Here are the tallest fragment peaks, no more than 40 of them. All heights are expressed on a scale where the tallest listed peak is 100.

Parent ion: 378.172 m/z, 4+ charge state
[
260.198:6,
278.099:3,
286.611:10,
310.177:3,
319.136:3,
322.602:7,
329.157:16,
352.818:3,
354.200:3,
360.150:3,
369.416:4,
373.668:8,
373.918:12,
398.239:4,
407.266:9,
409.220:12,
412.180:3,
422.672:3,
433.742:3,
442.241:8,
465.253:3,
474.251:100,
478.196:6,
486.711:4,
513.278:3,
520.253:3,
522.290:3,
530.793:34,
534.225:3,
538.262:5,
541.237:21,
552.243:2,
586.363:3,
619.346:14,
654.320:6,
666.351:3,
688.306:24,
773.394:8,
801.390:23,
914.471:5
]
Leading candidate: QFGASDSLKEYAR and a calcium ion in place of two protons (+37.947 Da), position not fixed by the fragments - 40% or something unlisted - 60%
Annotated peaks:
mz,ion
373.92,prec-NH3^4+
409.22,y3
373.67,prec-H2O^4+
478.20,b9-NH3^2+
538.26,y4
486.71,b9^2+
520.25,y4-H2O
666.35,y5
412.18,y11^3+
433.74,y7^2+

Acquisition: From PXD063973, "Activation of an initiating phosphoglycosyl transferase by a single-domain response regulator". In terms of species, the sample is from Myxococcus xanthus DK 1622. Recorded for this sample: strain: DK1622 background; material: cells. Enzyme: trypsin. Fragmentation was carried out by HCD, with Orbitrap Exploris 480 as the instrument.